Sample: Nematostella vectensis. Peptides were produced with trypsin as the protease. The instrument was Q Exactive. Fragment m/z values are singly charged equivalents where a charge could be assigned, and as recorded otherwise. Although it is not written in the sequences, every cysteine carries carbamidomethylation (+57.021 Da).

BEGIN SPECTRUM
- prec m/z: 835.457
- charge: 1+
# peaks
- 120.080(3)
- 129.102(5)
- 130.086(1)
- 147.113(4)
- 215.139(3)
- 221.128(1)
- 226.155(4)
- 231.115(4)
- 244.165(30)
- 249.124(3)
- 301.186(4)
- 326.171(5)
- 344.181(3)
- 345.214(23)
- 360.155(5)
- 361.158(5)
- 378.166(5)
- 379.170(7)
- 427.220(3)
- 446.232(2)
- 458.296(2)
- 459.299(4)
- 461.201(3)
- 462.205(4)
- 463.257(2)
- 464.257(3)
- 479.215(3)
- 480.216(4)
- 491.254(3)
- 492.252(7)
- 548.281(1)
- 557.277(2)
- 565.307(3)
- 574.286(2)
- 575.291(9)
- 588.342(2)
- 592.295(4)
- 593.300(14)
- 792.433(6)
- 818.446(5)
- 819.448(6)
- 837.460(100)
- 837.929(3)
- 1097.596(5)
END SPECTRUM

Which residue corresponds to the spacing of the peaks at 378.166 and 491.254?
The step is 113.088; leucine or isoleucine (L/I) has residue mass 113.084 and matches it.

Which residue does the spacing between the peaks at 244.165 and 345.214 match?
A gap of 101.049 fits threonine (T), residue mass 101.048.

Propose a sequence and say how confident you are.
  FTEITPK [98%]

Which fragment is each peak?
- 244.165: y2
- 345.214: y3
- 378.166: b3
- 129.102: y1-H2O
- 326.171: internal-TEI-H2O
- 147.113: y1
- 592.295: b5
- 226.155: y2-H2O
- 249.124: b2
- 491.254: b4
- 120.080: immonium F
- 344.181: internal-TEI
- 458.296: y4
- 574.286: b5-H2O
- 463.257: a4
- 221.128: a2

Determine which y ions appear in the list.
y1, y2, y3 and y4.

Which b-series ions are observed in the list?
b2, b3, b4 and b5.